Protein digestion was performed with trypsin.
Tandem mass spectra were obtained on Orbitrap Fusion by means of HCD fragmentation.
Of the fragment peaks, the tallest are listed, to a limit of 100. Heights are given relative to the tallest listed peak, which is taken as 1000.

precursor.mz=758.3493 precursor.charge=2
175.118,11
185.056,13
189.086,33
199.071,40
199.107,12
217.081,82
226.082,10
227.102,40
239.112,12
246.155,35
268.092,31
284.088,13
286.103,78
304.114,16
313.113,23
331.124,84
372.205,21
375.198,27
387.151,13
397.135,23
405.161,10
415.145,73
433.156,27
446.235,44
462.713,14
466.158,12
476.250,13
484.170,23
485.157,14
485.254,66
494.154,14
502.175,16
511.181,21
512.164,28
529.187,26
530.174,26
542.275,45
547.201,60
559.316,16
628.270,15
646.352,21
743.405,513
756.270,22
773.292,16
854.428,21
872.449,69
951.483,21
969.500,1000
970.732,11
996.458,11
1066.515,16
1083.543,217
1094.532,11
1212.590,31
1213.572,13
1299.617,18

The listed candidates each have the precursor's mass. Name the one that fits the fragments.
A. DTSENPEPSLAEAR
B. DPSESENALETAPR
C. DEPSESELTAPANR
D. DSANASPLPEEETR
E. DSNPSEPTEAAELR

A fits best. Compare the matched b and y ions: 20 for A, 1 for B, 1 for C, 1 for D and 2 for E.

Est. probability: 99%
Ion assignments:
175.118  y1
189.086  a2
199.071  b2-H2O
199.107  internal-PE-CO
217.081  b2
227.102  internal-PE
246.155  y2
286.103  b3-H2O
304.114  b3
313.113  internal-SEN-H2O
331.124  internal-SEN
372.205  y7²⁺
375.198  y3
405.161  a4
415.145  b4-H2O
433.156  b4
446.235  y4
476.250  y9-H2O²⁺
485.254  y9²⁺
529.187  b5-H2O
530.174  b5-NH3
542.275  y10²⁺
547.201  b5
559.316  y5
646.352  y6
743.405  y7
756.270  b7-NH3
773.292  b7
854.428  y8-H2O
872.449  y8
951.483  y9-H2O
969.500  y9
1066.515  y10-NH3
1083.543  y10
1212.590  y11
1299.617  y12